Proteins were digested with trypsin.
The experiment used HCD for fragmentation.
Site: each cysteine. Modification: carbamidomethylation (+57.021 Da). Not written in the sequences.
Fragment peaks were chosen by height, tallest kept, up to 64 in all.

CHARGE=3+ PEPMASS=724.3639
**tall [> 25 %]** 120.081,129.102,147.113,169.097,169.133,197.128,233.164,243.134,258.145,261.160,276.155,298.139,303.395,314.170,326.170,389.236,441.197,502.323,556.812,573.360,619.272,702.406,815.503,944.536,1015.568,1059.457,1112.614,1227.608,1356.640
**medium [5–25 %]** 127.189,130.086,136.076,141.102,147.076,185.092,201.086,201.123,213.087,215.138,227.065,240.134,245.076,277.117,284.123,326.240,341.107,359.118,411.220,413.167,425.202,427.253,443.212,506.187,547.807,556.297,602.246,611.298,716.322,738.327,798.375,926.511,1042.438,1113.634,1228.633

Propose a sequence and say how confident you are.
LFENDPVEDPAEIEALIEK
Confidence: 99%

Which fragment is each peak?
147.11 = y1; 276.16 = y2; 389.24 = y3; 502.32 = y4; 573.36 = y5; 702.41 = y6; 944.54 = y8; 1015.57 = y9; 1112.61 = y10; 556.81 = y10²⁺; 261.16 = b2; 619.27 = b5; 716.32 = b6; 1059.46 = b9; 129.10 = y1-H2O; 130.09 = y1-NH3; 258.15 = y2-H2O; 926.51 = y8-H2O; 547.81 = y10-H2O²⁺; 602.25 = b5-NH3; 798.38 = b7-NH3; 1042.44 = b9-NH3; 233.16 = a2; 141.10 = PA-CO internal; 169.10 = PA internal; 169.13 = PV-CO internal; 185.09 = DP-CO internal; 197.13 = PV internal; 201.09 = AE internal; 213.09 = DP internal; 215.14 = EI-CO internal; 227.07 = ED-H2O internal; 243.13 = EI internal; 245.08 = ED internal; 277.12 = FE internal; 284.12 = DPA internal; 298.14 = PAE internal; 314.17 = AEI internal; 326.17 = PVE internal; 341.11 = END-H2O internal; 359.12 = END internal; 413.17 = EDPA internal; 427.25 = IEAL internal; 441.20 = DPVE internal; 443.21 = AEIE internal; 506.19 = FEND internal; 611.30 = PAEIEA internal; 120.08 = F immonium

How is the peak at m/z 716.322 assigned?
m/z 716.322 is identified as b6, representing the first 6 residues (LFENDP), charge 1+.

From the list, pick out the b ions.
b2, b5, b6 and b9.